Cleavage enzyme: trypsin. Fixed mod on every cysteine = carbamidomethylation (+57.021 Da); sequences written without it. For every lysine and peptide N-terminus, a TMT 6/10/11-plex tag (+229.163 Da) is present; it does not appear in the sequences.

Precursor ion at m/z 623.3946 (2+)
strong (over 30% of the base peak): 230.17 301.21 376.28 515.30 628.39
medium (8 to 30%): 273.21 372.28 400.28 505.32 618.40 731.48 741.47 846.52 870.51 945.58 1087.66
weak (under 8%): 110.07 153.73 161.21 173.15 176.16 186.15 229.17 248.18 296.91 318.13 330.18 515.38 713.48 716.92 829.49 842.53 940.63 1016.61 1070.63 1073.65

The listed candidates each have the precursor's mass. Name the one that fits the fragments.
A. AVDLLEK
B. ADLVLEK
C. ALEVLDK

A; AVDLLEK.

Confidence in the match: 0.99
Explained peaks: 230.17 = intact tag | 273.21 = a1+ | 301.21 = b1+ | 372.28 = a2+ | 376.28 = y1+ | 400.28 = b2+ | 505.32 = y2+ | 515.30 = b3+ | 618.40 = y3+ | 628.39 = b4+ | 713.48 = y4-H2O+ | 731.48 = y4+ | 741.47 = b5+ | 829.49 = y5-NH3+ | 846.52 = y5+ | 870.51 = b6+ | 945.58 = y6+